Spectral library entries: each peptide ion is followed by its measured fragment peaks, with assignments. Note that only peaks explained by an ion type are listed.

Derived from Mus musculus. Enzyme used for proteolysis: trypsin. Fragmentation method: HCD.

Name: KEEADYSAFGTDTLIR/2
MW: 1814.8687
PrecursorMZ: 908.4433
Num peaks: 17
136.075 25 imm Y
175.119 80 y1
240.134 47 b2-H2O
258.144 26 b2
502.334 56 y4
573.251 55 b5
736.306 32 b6
775.431 55 y7
894.388 23 b8
899.439 45 precursor-H2O^2+
993.529 53 y9
1080.566 100 y10
1243.627 83 y11
1358.659 55 y12
1429.695 43 y13
1558.736 49 y14
1687.761 31 y15
Assignment confidence: high, 99%

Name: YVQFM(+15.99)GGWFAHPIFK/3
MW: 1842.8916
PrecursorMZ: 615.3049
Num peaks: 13
129.102 26 y1-H2O
130.086 13 y1-NH3
136.076 100 imm Y
147.113 19 y1
159.091 16 imm W
235.144 76 a2
263.139 15 b2
294.181 29 y2
504.318 51 y4
641.382 12 y5
712.415 15 y6
859.486 18 y7
1159.605 19 y10
Assignment confidence: high, 99%